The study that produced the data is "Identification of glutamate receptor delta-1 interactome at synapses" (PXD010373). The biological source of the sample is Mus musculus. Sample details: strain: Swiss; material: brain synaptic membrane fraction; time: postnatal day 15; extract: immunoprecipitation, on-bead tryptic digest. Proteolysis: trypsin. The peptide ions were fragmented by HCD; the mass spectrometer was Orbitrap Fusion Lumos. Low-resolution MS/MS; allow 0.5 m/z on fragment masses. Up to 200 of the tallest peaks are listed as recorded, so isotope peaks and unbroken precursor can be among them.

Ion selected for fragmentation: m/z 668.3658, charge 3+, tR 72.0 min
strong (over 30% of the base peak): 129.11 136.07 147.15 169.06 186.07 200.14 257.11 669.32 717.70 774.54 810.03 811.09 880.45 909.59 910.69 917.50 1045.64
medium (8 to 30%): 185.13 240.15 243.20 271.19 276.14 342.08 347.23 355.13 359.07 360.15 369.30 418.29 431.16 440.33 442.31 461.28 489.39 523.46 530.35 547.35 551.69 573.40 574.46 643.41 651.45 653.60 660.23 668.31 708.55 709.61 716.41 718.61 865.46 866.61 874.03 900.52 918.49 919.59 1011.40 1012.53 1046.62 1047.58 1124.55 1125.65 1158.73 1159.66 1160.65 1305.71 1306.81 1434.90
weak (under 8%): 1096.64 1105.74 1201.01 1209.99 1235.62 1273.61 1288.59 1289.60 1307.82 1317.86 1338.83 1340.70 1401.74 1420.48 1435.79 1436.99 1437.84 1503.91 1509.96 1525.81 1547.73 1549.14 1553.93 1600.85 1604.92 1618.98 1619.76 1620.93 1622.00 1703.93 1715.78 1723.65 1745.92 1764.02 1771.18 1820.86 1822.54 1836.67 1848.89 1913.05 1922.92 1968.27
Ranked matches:
- GQAQAIEFLKEQISLAEK, confident
Mods: none
Calculated mass: 2002.0735 Da
Mass error: +1.0 ppm
Explained intensity: 51%
Backbone bonds with an ion: 13 of 17
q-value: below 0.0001
Neutral mass: 2002.076 Da
Assigned peaks: 129.11 -> y1-H2O, 147.15 -> y1, 169.06 -> b2-NH3, 186.07 -> b2, 240.15 -> b3-NH3, 257.11 -> b3, 276.14 -> y2, 347.23 -> y3, 442.31 -> y4-H2O, 523.46 -> y9^2, 530.35 -> y5-NH3, 547.35 -> y5, 643.41 -> y6-NH3, 653.60 -> y11^2, 717.70 -> y12^2, 774.54 -> y13^2, 810.03 -> y14^2, 865.46 -> y15-NH3^2 or y15-H2O^2, 874.03 -> y15^2, 900.52 -> y8-NH3 or y16-H2O^2, 909.59 -> y16^2, 917.50 -> y8, 918.49 -> y8 13C, 1045.64 -> y9, 1046.62 -> y9 13C, 1158.73 -> y10, 1159.66 -> y10 13C, 1305.71 -> y11, 1306.81 -> y11 13C, 1434.90 -> y12, 1435.79 -> y12 13C, 1618.98 -> y14